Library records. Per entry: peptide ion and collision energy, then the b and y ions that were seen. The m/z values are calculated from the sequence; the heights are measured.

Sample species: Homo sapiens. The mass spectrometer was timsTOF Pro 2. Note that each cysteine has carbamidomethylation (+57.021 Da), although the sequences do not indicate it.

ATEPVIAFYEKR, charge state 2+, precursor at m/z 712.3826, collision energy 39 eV
pic 303.214 / 61 <y2> | pic 399.187 / 42 <b4> | pic 432.257 / 28 <y3> |
pic 498.256 / 24 <b5> | pic 595.320 / 59 <y4> | pic 611.340 / 31 <b6> |
pic 682.377 / 31 <b7> | pic 742.388 / 86 <y5> | pic 813.425 / 100 <y6> |
pic 829.445 / 24 <b8> | pic 926.509 / 42 <y7> | pic 1025.578 / 13 <y8> |
pic 1122.631 / 64 <y9> | pic 1251.673 / 32 <y10>

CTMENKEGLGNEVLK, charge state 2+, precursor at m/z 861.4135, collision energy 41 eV
pic 522.169 / 70 <b4> | pic 659.372 / 100 <y6> | pic 772.456 / 68 <y7> |
pic 829.478 / 86 <y8> | pic 958.520 / 82 <y9> | pic 1200.658 / 88 <y11>

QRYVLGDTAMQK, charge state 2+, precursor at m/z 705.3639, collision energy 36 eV
pic 275.171 / 100 <y2> | pic 406.212 / 17 <y3> | pic 547.299 / 45 <b4> |
pic 578.297 / 73 <y5> | pic 750.345 / 66 <y7> | pic 832.431 / 55 <b7> |
pic 1135.556 / 93 <b10>

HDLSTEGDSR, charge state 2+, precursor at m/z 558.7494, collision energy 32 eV
pic 253.093 / 93 <b2> | pic 262.151 / 84 <y2> | pic 366.177 / 43 <b3> |
pic 434.199 / 69 <y4> | pic 453.209 / 78 <b4> | pic 563.242 / 19 <y5> |
pic 664.290 / 46 <y6> | pic 683.299 / 67 <b6> | pic 740.321 / 34 <b7> |
pic 751.322 / 53 <y7> | pic 855.348 / 60 <b8> | pic 864.406 / 100 <y8> |
pic 979.433 / 85 <y9>

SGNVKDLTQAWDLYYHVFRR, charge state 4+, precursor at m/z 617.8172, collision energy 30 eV
pic 358.172 / 74 <b4> | pic 486.267 / 38 <b5> | pic 520.775 / 100 <y7(2+)> |
pic 577.317 / 49 <y8(2+)> | pic 601.294 / 45 <b6> | pic 634.830 / 53 <y9(2+)> |
pic 714.378 / 39 <b7> | pic 727.870 / 97 <y10(2+)> | pic 763.389 / 55 <y11(2+)> |
pic 815.426 / 6 <b8> | pic 827.418 / 42 <y12(2+)> | pic 943.484 / 25 <b9> |
pic 1014.521 / 45 <b10> | pic 1040.542 / 31 <y7> | pic 1056.045 / 46 <y16(2+)>

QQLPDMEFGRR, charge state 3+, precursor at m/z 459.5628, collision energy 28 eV
pic 370.208 / 96 <b3> | pic 398.200 / 68 <y6(2+)> | pic 455.714 / 58 <y7(2+)> |
pic 504.240 / 71 <y8(2+)> | pic 535.310 / 37 <y4> | pic 560.782 / 100 <y9(2+)> |
pic 582.288 / 74 <b5> | pic 664.353 / 74 <y5>